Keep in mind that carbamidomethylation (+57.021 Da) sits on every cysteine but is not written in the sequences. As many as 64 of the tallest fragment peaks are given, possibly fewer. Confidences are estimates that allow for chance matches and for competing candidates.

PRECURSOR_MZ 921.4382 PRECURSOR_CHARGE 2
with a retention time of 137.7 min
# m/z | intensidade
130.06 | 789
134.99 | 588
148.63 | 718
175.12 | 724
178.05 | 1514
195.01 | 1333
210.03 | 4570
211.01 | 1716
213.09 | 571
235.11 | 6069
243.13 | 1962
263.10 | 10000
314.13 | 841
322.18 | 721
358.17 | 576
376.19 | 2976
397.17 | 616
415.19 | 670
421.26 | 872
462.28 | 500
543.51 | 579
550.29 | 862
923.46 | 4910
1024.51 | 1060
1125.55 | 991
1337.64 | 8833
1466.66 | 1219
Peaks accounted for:
| m/z | ion |
|---|---|
| 175.12 | y1 |
| 213.09 | internal PD |
| 235.11 | a2 |
| 243.13 | internal IE |
| 263.10 | b2 |
| 314.13 | internal PDT |
| 322.18 | y2 |
| 358.17 | b3-H2O |
| 376.19 | b3 |
| 421.26 | y3 |
| 550.29 | y4 |
| 923.46 | y7 |
| 1024.51 | y8 |
| 1125.55 | y9 |
| 1337.64 | y11 |
| 1466.66 | y12 |
First choice: DFIEPDTTPFEEVFR
Confidence: 99%
Formula: C85H120N18O28 | Precursor error: +5.4 ppm | Cleavages seen: 10 of 14 | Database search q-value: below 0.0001 | Protein match: Uncharacterized protein (LtaPh_2117000, A0A640KFB9) | Organism: Leishmania tarentolae | Measured neutral mass: 1840.862 Da | Residues the ladder does not order: D1-F2, P5-D6, P9-E11

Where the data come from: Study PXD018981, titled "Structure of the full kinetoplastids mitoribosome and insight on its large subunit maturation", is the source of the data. The study's record names Leishmania tarentolae and Trypanosoma cruzi cruzi. Enzyme: trypsin. Spectra were acquired by HCD fragmentation; the instrument was Q Exactive.